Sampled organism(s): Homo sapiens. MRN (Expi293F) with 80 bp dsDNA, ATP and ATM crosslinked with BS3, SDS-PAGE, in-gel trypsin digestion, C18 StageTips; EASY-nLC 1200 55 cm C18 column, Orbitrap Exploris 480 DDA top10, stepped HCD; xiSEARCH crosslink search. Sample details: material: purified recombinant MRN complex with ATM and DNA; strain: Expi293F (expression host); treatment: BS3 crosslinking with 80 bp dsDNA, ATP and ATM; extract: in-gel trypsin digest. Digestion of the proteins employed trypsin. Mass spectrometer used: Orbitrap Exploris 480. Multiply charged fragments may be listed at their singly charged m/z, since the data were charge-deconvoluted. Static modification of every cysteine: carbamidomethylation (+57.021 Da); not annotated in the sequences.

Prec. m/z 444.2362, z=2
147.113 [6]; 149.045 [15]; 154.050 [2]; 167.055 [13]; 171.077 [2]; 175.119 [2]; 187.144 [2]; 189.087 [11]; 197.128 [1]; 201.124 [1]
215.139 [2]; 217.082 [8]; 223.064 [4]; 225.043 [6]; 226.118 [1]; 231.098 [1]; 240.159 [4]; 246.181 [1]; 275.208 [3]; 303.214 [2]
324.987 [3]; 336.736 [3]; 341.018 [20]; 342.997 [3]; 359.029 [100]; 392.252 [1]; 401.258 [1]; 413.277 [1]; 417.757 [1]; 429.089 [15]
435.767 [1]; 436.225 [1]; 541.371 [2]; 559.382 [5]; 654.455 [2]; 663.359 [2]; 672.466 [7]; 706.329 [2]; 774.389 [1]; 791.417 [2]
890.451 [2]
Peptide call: no reliable match
Neutral mass: 886.458 Da